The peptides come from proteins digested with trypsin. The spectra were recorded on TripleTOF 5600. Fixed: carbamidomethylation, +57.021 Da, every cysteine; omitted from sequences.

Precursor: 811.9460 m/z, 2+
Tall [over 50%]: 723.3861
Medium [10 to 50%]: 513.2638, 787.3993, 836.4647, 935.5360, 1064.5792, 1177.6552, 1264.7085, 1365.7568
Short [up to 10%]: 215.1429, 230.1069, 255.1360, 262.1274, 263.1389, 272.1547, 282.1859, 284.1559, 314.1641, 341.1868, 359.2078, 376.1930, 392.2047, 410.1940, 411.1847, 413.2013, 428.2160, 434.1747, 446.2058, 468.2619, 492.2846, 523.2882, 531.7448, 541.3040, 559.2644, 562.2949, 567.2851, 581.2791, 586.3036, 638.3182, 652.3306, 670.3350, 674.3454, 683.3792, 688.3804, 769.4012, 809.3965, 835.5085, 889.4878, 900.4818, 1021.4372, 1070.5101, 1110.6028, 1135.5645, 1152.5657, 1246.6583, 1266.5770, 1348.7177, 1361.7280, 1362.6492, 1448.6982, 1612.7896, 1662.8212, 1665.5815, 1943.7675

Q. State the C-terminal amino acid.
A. Arginine, written R.

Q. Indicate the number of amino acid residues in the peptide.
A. It contains 15 residues.

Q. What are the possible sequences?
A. SGITSLEVLPLHNSR [0.99]

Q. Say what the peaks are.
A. y3 at 376.1930, y6 at 723.3861, y7 at 836.4647, y8 at 935.5360, y9 at 1064.5792, y10 at 1177.6552, y11 at 1264.7085, y12 at 1365.7568, y12(2+) at 683.3792, b9 at 900.4818, b13 at 1361.7280, y12-17 at 1348.7177, b4-18 at 341.1868, b5-18 at 428.2160, b6-18 at 541.3040, b7-18 at 670.3350, b8-18 at 769.4012

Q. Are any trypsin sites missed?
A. Zero missed sites.

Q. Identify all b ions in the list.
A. b9 and b13.